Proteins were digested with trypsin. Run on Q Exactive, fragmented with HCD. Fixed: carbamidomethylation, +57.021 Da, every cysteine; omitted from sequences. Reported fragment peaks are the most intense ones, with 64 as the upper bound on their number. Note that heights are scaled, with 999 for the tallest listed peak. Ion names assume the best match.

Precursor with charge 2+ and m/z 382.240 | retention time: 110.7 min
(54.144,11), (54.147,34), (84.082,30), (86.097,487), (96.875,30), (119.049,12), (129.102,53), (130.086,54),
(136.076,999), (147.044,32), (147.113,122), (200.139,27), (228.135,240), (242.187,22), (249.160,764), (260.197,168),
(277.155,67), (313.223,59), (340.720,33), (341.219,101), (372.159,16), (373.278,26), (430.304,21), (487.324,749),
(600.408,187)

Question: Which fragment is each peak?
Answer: 147.113 [y1 +K]; 260.197 [y2 +L]; 373.278 [y3 +I]; 430.304 [y4 +G]; 487.324 [y5 +G]; 600.408 [y6 +I]; 277.155 [b2 +YI]; 129.102 [y1-H2O]; 130.086 [y1-NH3]; 242.187 [y2-H2O]; 249.160 [a2]; 228.135 [int. IGG]; 341.219 [int. IGGI]; 84.082 [imm. K-NH3]; 86.097 [imm. L/I]; 136.076 [imm. Y]

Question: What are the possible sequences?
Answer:
- YIGGILK (0.99)

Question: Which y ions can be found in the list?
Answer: y1, y2, y3, y4, y5 and y6.

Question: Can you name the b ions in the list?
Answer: b2.